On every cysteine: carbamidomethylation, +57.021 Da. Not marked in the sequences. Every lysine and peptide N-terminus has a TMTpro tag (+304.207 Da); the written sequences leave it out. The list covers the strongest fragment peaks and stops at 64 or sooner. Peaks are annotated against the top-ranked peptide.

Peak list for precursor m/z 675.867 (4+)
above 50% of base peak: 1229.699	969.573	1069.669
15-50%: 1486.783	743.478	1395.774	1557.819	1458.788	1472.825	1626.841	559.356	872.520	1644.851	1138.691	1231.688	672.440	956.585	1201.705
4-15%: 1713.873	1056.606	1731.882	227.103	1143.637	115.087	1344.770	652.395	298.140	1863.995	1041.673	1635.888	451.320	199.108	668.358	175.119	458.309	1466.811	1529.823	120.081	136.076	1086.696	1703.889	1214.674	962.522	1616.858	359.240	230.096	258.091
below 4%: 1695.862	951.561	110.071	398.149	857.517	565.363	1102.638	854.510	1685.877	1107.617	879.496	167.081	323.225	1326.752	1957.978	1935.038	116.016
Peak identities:
* 175.119 = y1
* 359.240 = y3
* 458.309 = y4
* 559.356 = y5
* 672.440 = y6
* 743.478 = y7
* 872.520 = y8
* 969.573 = y9
* 1056.606 = y10
* 1143.637 = y11
* 1214.674 = y12
* 857.517 = b5
* 956.585 = b6
* 1069.669 = b7
* 1229.699 = b8
* 1326.752 = b9
* 1486.783 = b10
* 1557.819 = b11
* 1644.851 = b12
* 1731.882 = b13
* 1957.978 = b15
* 854.510 = y8-H2O
* 951.561 = y9-H2O
* 1626.841 = b12-H2O
* 1713.873 = b13-H2O
* 1041.673 = a7
* 1201.705 = a8
* 1458.788 = a10
* 1529.823 = a11
* 1616.858 = a12
* 1703.889 = a13
* 199.108 = internal-PE-CO
* 227.103 = internal-PE
* 230.096 = internal-CP-CO
* 258.091 = internal-CP
* 298.140 = internal-PEA
Rank 1: GLRPEVICPCASSPEALTVAIR (prob. 99%)
Modified residues: only the fixed ones
Chemical formula: C110[13C]7H199N31[15N]2O35S2
Share of listed intensity explained: 75%

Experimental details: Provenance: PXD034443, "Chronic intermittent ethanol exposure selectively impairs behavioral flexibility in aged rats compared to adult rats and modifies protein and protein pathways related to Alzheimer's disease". This sample is of Rattus norvegicus origin. Enzymatic digestion was performed using trypsin. These spectra were measured on Q Exactive HF.